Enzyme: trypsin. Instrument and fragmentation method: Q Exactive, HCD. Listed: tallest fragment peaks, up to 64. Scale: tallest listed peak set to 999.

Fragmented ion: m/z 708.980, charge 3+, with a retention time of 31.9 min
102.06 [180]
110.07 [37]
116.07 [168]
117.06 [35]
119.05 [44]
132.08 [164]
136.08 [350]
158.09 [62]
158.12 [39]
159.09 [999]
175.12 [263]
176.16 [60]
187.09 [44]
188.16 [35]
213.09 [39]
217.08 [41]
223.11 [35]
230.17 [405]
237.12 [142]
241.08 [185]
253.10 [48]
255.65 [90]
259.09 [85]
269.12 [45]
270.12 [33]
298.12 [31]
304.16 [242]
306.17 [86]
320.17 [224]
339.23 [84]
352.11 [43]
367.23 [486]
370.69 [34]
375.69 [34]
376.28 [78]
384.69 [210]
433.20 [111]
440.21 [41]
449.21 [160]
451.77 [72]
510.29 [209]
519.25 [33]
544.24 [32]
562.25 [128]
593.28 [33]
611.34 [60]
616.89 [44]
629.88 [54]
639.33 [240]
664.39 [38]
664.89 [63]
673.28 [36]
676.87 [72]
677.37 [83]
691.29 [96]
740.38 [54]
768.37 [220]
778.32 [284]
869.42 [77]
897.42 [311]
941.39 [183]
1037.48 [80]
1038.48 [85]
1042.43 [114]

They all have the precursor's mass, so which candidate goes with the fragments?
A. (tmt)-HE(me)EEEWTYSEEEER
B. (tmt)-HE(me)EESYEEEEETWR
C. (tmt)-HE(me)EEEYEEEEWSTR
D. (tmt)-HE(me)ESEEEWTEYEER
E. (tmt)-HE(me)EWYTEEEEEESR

A = (tmt)-HE(me)EEEWTYSEEEER.

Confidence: good, 90%
Fragment annotation:
mz,ion
102.06,imm E
110.07,imm H
136.08,imm Y
158.09,y1-NH3
159.09,imm W
175.12,y1
217.08,internal-SE
230.17,tag ion
241.08,internal-EE-H2O
255.65,b2²⁺
259.09,internal-EE
304.16,y2
320.17,b3²⁺
339.23,a1
367.23,b1
375.69,b4-H2O²⁺
384.69,b4²⁺
433.20,y3
440.21,b5-H2O²⁺
449.21,b5²⁺
510.29,b2
544.24,y4-H2O
562.25,y4
611.34,a3
639.33,b3
673.28,y5-H2O
691.29,y5
740.38,a4
768.37,b4
778.32,y6
869.42,a5
897.42,b5
941.39,y7
1042.43,y8